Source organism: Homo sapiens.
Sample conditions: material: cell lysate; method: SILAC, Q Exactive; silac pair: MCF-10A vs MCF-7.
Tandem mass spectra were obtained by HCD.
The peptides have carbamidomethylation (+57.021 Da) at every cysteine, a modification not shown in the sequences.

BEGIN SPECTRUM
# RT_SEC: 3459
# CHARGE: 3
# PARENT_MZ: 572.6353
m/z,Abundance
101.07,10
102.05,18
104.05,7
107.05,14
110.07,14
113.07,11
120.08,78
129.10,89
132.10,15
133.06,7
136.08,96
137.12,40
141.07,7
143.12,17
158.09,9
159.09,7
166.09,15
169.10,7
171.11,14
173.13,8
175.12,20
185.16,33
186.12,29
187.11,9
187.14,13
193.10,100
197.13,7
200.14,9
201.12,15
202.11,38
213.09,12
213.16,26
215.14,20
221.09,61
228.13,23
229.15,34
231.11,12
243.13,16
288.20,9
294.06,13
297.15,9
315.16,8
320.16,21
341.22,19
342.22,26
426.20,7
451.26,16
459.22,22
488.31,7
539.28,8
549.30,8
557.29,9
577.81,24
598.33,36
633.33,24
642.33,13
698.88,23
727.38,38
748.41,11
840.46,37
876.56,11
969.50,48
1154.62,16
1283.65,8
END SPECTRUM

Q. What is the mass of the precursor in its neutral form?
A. 1714.884 Da. Working: subtract the proton mass 1.00728 from the m/z, then multiply by 3.

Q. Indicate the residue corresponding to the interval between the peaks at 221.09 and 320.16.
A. Here the gap is 99.07, a match for valine (V) with its residue mass of 99.07.

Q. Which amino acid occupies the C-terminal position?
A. Residue: arginine (R).

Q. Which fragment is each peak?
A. 175.12 y1, 288.20 y2, 451.26 y3, 598.33 y4, 727.38 y5, 840.46 y6, 969.50 y7, 549.30 y8++, 1154.62 y9, 577.81 y9++, 1283.65 y10, 642.33 y10++, 698.88 y11++, 748.41 y12++, 221.09 b2, 320.16 b3, 633.33 b11++, 158.09 y1-NH3, 193.10 a2, 185.16 internal VL-CO, 186.12 internal GK, 213.16 internal VL, 215.14 internal LE-CO, 243.13 internal LE, 297.15 internal EGK-H2O, 315.16 internal EGK, 102.05 imm(E), 120.08 imm(F), 136.08 imm(Y)

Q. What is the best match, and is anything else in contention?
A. GYVLEGKELEFYLR (secure)